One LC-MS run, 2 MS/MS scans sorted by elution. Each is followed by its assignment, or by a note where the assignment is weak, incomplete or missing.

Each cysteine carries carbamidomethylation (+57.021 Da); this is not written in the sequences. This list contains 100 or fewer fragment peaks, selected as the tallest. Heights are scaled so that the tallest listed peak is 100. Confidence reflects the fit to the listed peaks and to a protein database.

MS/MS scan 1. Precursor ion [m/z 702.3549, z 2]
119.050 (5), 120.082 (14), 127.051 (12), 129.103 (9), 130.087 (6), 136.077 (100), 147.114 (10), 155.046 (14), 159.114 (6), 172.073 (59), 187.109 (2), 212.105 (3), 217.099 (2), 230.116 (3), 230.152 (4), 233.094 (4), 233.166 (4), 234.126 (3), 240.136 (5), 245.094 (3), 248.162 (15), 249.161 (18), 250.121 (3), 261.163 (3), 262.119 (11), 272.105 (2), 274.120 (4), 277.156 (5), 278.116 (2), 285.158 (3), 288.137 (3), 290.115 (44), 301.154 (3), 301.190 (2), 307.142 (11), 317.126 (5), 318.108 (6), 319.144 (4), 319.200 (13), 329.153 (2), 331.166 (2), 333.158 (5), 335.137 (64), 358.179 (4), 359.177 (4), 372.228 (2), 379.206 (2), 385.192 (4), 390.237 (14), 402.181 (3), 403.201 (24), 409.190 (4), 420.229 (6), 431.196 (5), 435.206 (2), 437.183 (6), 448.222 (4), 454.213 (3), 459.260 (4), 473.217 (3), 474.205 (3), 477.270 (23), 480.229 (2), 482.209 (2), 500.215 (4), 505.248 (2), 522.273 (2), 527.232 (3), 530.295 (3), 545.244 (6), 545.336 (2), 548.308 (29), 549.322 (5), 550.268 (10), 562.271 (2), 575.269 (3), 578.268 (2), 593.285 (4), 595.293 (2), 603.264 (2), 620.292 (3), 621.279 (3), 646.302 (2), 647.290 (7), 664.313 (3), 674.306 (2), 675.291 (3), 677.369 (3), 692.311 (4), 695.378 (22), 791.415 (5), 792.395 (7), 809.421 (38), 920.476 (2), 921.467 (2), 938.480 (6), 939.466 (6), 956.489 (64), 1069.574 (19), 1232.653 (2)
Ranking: {"GNYLFNFASAATK": "almost certain"}
Protein's organism: Homo sapiens; Observed mass: 1402.695 Da
Explained peaks: 147.114 y1 | 248.162 y2 | 319.200 y3 | 390.237 y4 | 477.270 y5 | 548.308 y6 | 695.378 y7 | 809.421 y8 | 956.489 y9 | 1069.574 y10 | 172.073 b2 | 335.137 b3 | 448.222 b4 | 595.293 b5 | 129.103 y1-H2O | 130.087 y1-NH3 | 230.152 y2-H2O | 301.190 y3-H2O | 372.228 y4-H2O | 459.260 y5-H2O | 530.295 y6-H2O | 677.369 y7-H2O | 791.415 y8-H2O | 792.395 y8-NH3 | 938.480 y9-H2O | 939.466 y9-NH3 | 155.046 b2-NH3 | 317.126 b3-H2O | 318.108 b3-NH3 | 431.196 b4-NH3 | 578.268 b5-NH3 | 692.311 b6-NH3 | 307.142 a3 | 420.229 a4 | 212.105 internal-ASA-H2O | 230.116 internal-ASA | 233.166 internal-LF-CO | 234.126 internal-FN-CO | 249.161 internal-YL-CO | 250.121 internal-NY-CO | 261.163 internal-LF | 262.119 internal-FN | 277.156 internal-YL | 278.116 internal-NY | 301.154 internal-ASAA | 331.166 internal-SAAT | 333.158 internal-NFA | 409.190 internal-FNF | 480.229 internal-FNFA | 522.273 internal-LFNF | 120.082 F immonium | 136.077 Y immonium

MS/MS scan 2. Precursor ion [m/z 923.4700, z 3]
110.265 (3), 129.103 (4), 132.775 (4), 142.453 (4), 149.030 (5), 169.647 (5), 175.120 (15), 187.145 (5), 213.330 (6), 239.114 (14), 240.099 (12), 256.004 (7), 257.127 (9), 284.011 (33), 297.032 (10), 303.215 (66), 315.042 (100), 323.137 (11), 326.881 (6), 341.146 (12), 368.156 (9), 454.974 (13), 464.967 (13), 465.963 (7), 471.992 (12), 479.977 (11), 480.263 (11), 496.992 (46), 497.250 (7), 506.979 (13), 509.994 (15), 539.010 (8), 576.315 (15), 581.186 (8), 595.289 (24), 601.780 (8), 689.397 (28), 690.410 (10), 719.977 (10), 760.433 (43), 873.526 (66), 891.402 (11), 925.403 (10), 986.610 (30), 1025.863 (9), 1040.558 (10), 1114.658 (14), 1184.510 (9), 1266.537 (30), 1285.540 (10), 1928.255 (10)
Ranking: {"PPWVDTNDEETIQQQILALSADKR isolated at M+1": "more likely than not", "PPWVDTNDEETIQQ[+0.9840]QILALSADKR": "less likely", "PPWVDTNDEETIQ[+0.9840]QQILALSADKR": "less likely"}
Protein's organism: Homo sapiens; Observed mass: 2767.388 Da (M+1 peak)
Explained peaks (top candidate): 175.120 y1 | 303.215 y2 | 576.315 y5 | 689.397 y6 | 760.433 y7 | 873.526 y8 | 986.610 y9 | 1114.658 y10 | 480.263 b4 | 595.289 b5 | 925.403 b8 | 1266.537 b11-H2O | 257.127 internal-QQ

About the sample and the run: This sample is of Homo sapiens origin. The fragmentation method was HCD.